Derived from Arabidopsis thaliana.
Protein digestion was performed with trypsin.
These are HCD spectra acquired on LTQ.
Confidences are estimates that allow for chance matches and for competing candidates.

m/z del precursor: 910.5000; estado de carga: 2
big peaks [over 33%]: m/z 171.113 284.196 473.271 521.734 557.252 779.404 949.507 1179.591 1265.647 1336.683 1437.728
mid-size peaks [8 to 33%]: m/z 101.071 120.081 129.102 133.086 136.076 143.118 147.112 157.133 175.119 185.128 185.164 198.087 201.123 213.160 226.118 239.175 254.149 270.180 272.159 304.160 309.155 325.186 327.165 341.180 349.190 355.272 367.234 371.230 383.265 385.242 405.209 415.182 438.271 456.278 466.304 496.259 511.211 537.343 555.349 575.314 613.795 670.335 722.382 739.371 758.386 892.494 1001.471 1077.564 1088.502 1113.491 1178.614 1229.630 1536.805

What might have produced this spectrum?
VAIVTASTQGIGFGITER (confidence 99%)

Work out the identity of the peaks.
{"Q immonium": 101.071, "F immonium": 120.081, "a2": 143.118, "int(AI-CO)": 157.133, "b2": 171.113, "y1": 175.119, "int(AI)": 185.128, "int(IV-CO)": 185.164, "int(VT)": 201.123, "int(IV)": 213.160, "int(VTA-H2O)": 254.149, "int(VTA)": 272.159, "b3": 284.196, "y2": 304.160, "a4": 355.272, "b4": 383.265, "int(AIVT)": 385.242, "y3": 405.209, "b5-H2O": 466.304, "b6-H2O": 537.343, "b6": 555.349, "y5": 575.314, "y6": 722.382, "y7": 779.404, "y8": 892.494, "y9": 949.507, "y10": 1077.564, "y11": 1178.614, "y12": 1265.647, "y13": 1336.683, "y14": 1437.728, "y15": 1536.805}

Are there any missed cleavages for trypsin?
No missed sites.